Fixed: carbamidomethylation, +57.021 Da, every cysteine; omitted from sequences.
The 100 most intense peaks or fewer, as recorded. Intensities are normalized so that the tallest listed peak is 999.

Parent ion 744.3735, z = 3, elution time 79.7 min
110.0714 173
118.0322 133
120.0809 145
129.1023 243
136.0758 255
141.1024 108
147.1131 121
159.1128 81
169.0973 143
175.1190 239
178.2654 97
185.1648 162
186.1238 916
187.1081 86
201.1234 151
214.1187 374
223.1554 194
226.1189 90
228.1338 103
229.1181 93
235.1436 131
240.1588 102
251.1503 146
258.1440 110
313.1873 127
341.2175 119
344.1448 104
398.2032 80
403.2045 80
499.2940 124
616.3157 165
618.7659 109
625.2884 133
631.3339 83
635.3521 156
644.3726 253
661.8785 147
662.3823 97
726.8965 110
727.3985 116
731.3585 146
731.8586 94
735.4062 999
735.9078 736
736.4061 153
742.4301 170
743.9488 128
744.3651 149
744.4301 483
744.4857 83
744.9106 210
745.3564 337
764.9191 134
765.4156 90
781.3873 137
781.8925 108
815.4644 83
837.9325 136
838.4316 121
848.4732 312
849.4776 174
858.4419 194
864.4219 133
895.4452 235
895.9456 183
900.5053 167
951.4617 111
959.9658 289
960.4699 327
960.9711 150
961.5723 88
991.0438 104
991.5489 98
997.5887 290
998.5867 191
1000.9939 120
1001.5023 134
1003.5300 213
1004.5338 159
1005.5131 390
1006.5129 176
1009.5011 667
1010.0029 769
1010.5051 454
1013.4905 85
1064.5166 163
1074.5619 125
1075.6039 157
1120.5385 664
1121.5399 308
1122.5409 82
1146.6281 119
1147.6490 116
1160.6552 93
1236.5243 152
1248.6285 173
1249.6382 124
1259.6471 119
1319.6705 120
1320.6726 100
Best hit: NVVEDINQAKDFIENVNNR (0.99)
Chemical formula: C94H151N29O34 | Precursor mass error: +0.4 ppm | Bond coverage: 13 of 18 | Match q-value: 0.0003 | From protein: Condensin complex subunit 2 (BRN1, P38170) | Position in protein: 307-325 | Observed mass: 2230.099 Da | Residues whose order the peaks leave open: N1-V2, N7-Q8, I13-E14, N15-V16
Interpreted peaks: y1+ at 175.1190, y3+ at 403.2045, y5+ at 616.3157, y7+ at 858.4419, y8+ at 1005.5131, y9+ at 1120.5385, y10+ at 1248.6285, y11+ at 1319.6705, y13++ at 781.3873, y14++ at 837.9325, y15++ at 895.4452, y16++ at 959.9658, y17++ at 1009.5011, b2+ at 214.1187, b3+ at 313.1873, y16-NH3++ at 951.4617, y17-NH3++ at 1000.9939, a2+ at 186.1238, internal VED at 344.1448, imm. F at 120.0809, y13++ isotope at 781.8925, y14++ isotope at 838.4316, y15++ isotope at 895.9456, y16++ isotope at 960.4699, y16++ 2nd isotope at 960.9711, y17-NH3++ isotope at 1001.5023, y8+ isotope at 1006.5129, y17++ isotope at 1010.0029, y17++ 2nd isotope at 1010.5051, y9+ isotope at 1121.5399, y9+ 2nd isotope at 1122.5409, y10+ isotope at 1249.6382, y11+ isotope at 1320.6726

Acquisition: The material is from Saccharomyces cerevisiae. Crosslinking mass spectrometry of recombinant budding yeast proteins to map how the shugoshin Sgo1 binds the condensin subunit Ycg1. Full-length Sgo1 with the condensin holo-complex, and an Sgo1 fragment (350-590) with a Ycg1-Brn1 subcomplex, were crosslinked with BS3 or EDC and the crosslinked bands were digested and analysed. Sample details: material: recombinant full-length Sgo1 with condensin holo-complex; treatment: BS3 crosslinking; extract: gel band, GluC then trypsin digest. Digestion protease: trypsin. Acquisition was done on Orbitrap Fusion Lumos.